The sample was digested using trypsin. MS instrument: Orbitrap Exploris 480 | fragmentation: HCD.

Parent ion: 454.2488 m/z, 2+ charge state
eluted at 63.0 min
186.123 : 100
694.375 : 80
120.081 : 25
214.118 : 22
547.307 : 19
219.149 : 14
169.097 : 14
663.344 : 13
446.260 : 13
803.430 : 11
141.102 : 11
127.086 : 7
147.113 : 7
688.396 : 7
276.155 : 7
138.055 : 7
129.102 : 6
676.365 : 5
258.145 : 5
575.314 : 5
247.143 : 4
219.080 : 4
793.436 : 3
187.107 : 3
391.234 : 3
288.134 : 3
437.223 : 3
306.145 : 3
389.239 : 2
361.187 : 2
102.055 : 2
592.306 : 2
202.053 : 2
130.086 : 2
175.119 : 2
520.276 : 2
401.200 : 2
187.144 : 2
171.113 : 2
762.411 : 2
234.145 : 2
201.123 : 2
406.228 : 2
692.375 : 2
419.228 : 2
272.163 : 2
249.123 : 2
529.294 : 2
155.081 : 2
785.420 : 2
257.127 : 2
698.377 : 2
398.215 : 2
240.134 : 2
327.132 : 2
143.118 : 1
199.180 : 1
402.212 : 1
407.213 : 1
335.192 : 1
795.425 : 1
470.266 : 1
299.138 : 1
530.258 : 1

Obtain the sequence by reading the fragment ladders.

Precursor m/z 454.2488, charge 2+, neutral mass 906.483 Da.

The y series is read from the C-terminus and starts from water plus a proton (19.018):
y1 147.113: +128.095 = K
y2 276.155: +129.042 = E
y3 389.239: +113.084 = L/I
y4 446.260: +57.021 = G
y5 547.307: +101.047 = T
y6 694.375: +147.068 = F
y7 793.436: +99.061 = V
From: last y ion; to: whole peptide (MH+); difference: 114.05 = N

Starting from a proton (1.007), the b series reads from the N-terminus:
b2 214.118: +213.111 = a gap (could be G + R, or N + V, in either order)
b3 361.187: +147.069 = F

The peptide matched here is NVFTGLEK; its mass is calculated as 906.481 Da. The steps do not tell L from I, so the letters chosen there are not shown by the ladders.

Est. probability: 99%
Fragment annotation: immonium E 102.055 | immonium F 120.081 | y1-H2O 129.102 | y1-NH3 130.086 | int GL-CO 143.118 | y1 147.113 | int GL 171.113 | a2 186.123 | b2 214.118 | int FT 249.123 | y2-H2O 258.145 | y2 276.155 | int FTG-H2O 288.134 | int FTG 306.145 | b3 361.187 | y3 389.239 | int TGLE 401.200 | int FTGL 419.228 | y4 446.260 | y5-H2O 529.294 | y5 547.307 | y6-H2O 676.365 | y6 694.375 | y7 793.436
Looks chimeric with: FVAWATSK, 2+, precursor 455.24. Ions: y2 234.145 | b2 247.143 | y3 335.192 | y4 406.228 | y5 592.306 | y6 663.344 | y7 762.411